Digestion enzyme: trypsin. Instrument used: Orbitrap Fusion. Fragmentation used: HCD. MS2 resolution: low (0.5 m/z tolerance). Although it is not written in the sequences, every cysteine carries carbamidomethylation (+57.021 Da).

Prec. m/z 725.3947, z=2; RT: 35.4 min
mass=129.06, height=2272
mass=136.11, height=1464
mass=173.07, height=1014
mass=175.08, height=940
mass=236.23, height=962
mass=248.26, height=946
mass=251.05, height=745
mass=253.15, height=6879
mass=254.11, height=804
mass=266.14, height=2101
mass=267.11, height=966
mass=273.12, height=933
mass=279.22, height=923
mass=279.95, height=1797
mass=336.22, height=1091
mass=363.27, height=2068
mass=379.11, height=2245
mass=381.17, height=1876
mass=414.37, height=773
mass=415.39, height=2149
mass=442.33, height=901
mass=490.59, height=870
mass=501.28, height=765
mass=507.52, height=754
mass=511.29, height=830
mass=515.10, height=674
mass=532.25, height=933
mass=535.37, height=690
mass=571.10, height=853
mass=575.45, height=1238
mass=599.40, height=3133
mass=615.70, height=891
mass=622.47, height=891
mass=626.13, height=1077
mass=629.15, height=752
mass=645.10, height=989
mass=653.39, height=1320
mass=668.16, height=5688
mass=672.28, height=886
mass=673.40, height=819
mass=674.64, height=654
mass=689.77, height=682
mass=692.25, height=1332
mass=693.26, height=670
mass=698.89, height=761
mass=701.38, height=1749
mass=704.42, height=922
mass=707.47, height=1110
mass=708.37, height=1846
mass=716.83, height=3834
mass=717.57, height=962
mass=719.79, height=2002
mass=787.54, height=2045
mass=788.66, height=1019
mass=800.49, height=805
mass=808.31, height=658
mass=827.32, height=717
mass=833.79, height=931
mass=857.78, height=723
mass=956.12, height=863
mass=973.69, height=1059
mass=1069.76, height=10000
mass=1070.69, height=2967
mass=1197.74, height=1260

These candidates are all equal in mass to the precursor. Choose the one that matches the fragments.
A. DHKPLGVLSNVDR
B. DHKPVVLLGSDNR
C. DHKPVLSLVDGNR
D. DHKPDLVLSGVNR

Answer: D (DHKPDLVLSGVNR).

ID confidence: secure, 99%
Fragment annotation: 175.08 is y1+; 253.15 is b2+; 363.27 is b3-H2O+; 381.17 is b3+; 515.10 is y5-NH3+; 532.25 is y5+; 535.37 is y10++; 575.45 is b5-H2O+; 599.40 is y11++; 668.16 is y12++; 716.83 is prec-H2O++; 787.54 is b7-H2O+; 788.66 is b7-H2O+ 13C; 857.78 is y8+; 1069.76 is y10+; 1070.69 is y10+ 13C; 1197.74 is y11+